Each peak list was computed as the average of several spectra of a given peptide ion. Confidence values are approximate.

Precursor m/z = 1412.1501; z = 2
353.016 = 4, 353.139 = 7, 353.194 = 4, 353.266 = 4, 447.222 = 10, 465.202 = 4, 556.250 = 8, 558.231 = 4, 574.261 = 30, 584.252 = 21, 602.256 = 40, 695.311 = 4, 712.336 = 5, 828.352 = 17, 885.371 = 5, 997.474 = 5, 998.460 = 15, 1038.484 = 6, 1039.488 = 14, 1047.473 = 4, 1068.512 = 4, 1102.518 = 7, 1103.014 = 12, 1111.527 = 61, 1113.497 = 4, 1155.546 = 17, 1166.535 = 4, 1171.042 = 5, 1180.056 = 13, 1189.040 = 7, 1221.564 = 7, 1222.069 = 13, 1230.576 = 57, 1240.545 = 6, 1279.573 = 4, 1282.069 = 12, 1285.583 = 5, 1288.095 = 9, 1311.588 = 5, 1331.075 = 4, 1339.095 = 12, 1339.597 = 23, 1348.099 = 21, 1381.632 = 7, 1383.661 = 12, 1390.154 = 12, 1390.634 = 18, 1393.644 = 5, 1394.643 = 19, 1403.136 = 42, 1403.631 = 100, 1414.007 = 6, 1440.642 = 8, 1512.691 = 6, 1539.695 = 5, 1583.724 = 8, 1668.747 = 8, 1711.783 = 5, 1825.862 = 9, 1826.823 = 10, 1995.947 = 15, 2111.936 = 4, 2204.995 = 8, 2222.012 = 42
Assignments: 447.222 [y4], 712.336 [y6], 997.474 [y8], 1068.512 [y9], 1155.546 [y10], 1383.661 [y12], 1512.691 [y13], 1583.724 [y14], 1711.783 [y15], 1825.862 [y16], 1995.947 [y18], 2222.012 [y20], 1111.527 [y20 2+], 1180.056 [y21 2+], 1230.576 [y22 2+], 1288.095 [y23 2+], 465.202 [b4], 602.256 [b5], 828.352 [b7], 885.371 [b8], 998.460 [b9], 1240.545 [b11], 1311.588 [b12], 1440.642 [b13], 1539.695 [b14], 1668.747 [b15], 1826.823 [b17], 2111.936 [b19], 1189.040 [b21 2+], 1282.069 [b23 2+], 1339.095 [b24 2+], 695.311 [y6-NH3], 2204.995 [y20-NH3], 1102.518 [y20-H2O 2+], 1103.014 [y20-NH3 2+], 1171.042 [y21-H2O 2+], 1221.564 [y22-H2O 2+], 1222.069 [y22-NH3 2+], 1279.573 [y23-NH3 2+], 584.252 [b5-H2O], 1047.473 [b19-H2O 2+], 574.261 [a5], 1403.136 [precursor-H2O 2+], 1403.631 [precursor-NH3 2+], 1339.597 [b24 2+ M+1]
Assignment: TFDTHPEGLNQAEVESAREQHGENK [0.99]
Modified residues: none
Formula: C117H179N37O45
Monoisotopic mass: 2822.2856 Da
Matched intensity: 82%
Backbone bonds with an ion: 19 of 24
From protein: Magnesium-transporting ATPase, P-type 1 (mgtA, P0ABB8)
Residues: 56-80
Taxon: Escherichia coli
Stretches of unproven order: T1-F2, P6-E7, R18-E19, Q20-H21, G22-E23

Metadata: Biological source: Escherichia coli. For these spectra the fragmentation method was HCD.